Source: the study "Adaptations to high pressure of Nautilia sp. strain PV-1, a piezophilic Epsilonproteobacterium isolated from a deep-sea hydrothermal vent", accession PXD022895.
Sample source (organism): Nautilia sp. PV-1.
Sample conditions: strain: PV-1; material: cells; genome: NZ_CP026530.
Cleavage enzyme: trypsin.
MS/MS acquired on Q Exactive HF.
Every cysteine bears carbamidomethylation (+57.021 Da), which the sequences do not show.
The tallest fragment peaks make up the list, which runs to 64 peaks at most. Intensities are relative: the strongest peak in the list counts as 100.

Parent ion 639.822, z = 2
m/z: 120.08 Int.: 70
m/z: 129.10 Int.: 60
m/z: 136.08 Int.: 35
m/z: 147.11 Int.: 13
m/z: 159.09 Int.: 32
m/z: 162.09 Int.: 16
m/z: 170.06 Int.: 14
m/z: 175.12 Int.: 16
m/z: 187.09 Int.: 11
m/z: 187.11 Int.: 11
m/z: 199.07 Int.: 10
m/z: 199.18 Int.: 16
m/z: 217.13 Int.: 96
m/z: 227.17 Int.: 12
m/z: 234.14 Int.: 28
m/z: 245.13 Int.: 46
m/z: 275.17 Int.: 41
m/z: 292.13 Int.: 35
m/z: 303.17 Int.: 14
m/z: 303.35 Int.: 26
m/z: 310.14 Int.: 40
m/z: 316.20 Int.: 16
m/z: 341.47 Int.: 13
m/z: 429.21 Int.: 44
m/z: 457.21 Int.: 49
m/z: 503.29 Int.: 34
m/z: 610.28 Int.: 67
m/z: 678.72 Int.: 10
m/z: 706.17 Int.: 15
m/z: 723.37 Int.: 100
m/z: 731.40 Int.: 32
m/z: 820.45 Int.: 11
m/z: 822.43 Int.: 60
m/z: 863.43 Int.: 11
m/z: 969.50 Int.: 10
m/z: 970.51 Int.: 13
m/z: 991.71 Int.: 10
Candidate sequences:
#1 [-17.0265]-QTPFVIDNFSK | secure
Mods: cyclisation to pyroglutamate on the N-terminus
Chemical formula: C60H87N13O18
Calculated mass: 1277.6292 Da
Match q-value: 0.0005
From protein: Methionyl-tRNA formyltransferase (fmt, B9L7X8)
Location: 168-178
What each peak is:
m/z: 120.08 Int.: 70 [imm F]
m/z: 129.10 Int.: 60 [y1-H2O]
m/z: 136.08 Int.: 35 [n/a]
m/z: 147.11 Int.: 13 [y1]
m/z: 159.09 Int.: 32 [n/a]
m/z: 162.09 Int.: 16 [n/a]
m/z: 170.06 Int.: 14 [n/a]
m/z: 175.12 Int.: 16 [n/a]
m/z: 187.09 Int.: 11 [n/a]
m/z: 187.11 Int.: 11 [n/a]
m/z: 199.07 Int.: 10 [n/a]
m/z: 199.18 Int.: 16 [n/a]
m/z: 217.13 Int.: 96 [internal PF-CO]
m/z: 227.17 Int.: 12 [n/a]
m/z: 234.14 Int.: 28 [y2]
m/z: 245.13 Int.: 46 [internal PF]
m/z: 275.17 Int.: 41 [n/a]
m/z: 292.13 Int.: 35 [b3-H2O]
m/z: 303.17 Int.: 14 [n/a]
m/z: 303.35 Int.: 26 [n/a]
m/z: 310.14 Int.: 40 [b3]
m/z: 316.20 Int.: 16 [n/a]
m/z: 341.47 Int.: 13 [n/a]
m/z: 429.21 Int.: 44 [a4]
m/z: 457.21 Int.: 49 [b4]
m/z: 503.29 Int.: 34 [n/a]
m/z: 610.28 Int.: 67 [y5]
m/z: 678.72 Int.: 10 [n/a]
m/z: 706.17 Int.: 15 [n/a]
m/z: 723.37 Int.: 100 [y6]
m/z: 731.40 Int.: 32 [n/a]
m/z: 820.45 Int.: 11 [n/a]
m/z: 822.43 Int.: 60 [y7]
m/z: 863.43 Int.: 11 [n/a]
m/z: 969.50 Int.: 10 [y8]
m/z: 970.51 Int.: 13 [y8 M+1]
m/z: 991.71 Int.: 10 [n/a]